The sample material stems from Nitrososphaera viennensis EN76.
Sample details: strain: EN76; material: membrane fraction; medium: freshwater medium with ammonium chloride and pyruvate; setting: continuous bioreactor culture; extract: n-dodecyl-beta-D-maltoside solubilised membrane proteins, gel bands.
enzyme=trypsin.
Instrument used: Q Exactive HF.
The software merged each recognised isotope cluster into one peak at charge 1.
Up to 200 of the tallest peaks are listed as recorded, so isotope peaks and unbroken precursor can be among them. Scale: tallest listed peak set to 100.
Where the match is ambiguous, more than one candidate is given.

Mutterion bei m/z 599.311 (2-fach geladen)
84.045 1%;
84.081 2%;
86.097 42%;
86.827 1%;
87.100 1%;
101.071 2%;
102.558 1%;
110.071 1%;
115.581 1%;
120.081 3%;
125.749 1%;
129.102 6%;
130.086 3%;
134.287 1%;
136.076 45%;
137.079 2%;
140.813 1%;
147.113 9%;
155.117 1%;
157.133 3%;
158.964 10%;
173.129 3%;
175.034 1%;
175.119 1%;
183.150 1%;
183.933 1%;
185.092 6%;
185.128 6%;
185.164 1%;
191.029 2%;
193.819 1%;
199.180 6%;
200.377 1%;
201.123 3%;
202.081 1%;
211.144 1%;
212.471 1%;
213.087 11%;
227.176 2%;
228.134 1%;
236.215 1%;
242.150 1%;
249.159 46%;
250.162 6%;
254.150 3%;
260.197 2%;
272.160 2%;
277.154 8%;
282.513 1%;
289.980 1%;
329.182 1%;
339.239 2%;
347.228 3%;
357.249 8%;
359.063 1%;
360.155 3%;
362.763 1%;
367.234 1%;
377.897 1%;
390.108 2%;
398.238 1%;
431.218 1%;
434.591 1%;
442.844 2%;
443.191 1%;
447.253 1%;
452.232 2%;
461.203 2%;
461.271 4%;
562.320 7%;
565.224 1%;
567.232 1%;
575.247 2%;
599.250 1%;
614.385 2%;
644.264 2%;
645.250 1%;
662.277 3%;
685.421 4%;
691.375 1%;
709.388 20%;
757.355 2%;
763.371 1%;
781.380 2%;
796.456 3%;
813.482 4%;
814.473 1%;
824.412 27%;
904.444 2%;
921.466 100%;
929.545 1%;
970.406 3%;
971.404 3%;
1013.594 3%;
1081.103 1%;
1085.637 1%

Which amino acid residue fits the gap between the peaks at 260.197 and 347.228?
Peak-to-peak difference 87.031; matches serine (S), residue mass 87.032.

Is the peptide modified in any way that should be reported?
Nope.

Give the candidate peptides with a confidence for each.
YLPDFTNSLK
Assignment confidence: 99%
Alternatives: none close

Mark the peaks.
y8: 921.47
a2: 249.16
immonium Y: 136.08
immonium L/I: 86.10
y7: 824.41
y6: 709.39
internal PD: 213.09
y1: 147.11
b2: 277.15
y5: 562.32
y1-H2O: 129.10
a2 13C: 250.16
internal PD-CO: 185.09
y4: 461.27
immonium F: 120.08
internal PDFTNS: 662.28
internal PDF: 360.16
internal SL: 201.12
y1-NH3: 130.09
internal SL-CO: 173.13
y3: 347.23
immonium Y 13C: 137.08
immonium K-NH3: 84.08
y8-H2O++: 452.23
y8-NH3: 904.44
internal PDFTN: 575.25
internal PDFT: 461.20
y2: 260.20
immonium L/I 13C: 87.10
internal LP: 211.14
internal NS: 202.08
y6-H2O: 691.38
internal LP-CO: 183.15

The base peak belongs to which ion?
The peak at m/z 921.466 comes from y8, that is, the last 8 residues (PDFTNSLK), charge 1+.